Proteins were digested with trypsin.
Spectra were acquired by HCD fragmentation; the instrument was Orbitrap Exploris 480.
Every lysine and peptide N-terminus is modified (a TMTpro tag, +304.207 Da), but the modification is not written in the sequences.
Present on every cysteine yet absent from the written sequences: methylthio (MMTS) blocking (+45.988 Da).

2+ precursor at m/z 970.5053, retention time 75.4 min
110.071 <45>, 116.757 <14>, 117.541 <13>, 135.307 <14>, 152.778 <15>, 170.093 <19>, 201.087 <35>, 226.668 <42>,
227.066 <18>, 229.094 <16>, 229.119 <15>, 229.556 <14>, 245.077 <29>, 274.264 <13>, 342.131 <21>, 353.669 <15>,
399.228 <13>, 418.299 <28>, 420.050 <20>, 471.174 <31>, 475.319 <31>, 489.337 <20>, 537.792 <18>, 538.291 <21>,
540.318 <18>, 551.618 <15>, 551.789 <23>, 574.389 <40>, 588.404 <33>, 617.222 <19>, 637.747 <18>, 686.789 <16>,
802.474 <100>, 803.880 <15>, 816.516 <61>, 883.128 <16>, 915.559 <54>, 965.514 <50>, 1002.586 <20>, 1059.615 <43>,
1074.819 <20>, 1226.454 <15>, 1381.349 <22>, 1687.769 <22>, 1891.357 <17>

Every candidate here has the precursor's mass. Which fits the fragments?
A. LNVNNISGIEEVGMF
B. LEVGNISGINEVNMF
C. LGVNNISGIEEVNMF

Answer: C
Series b and y, matched ions: 2 for A, 1 for B and 7 for C.

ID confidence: very high, 99%
Peak labels: {"802.474": "b5", "915.559": "b6", "1059.615": "b8", "574.389": "b3", "475.319": "b2", "418.299": "b1", "1002.586": "b7"}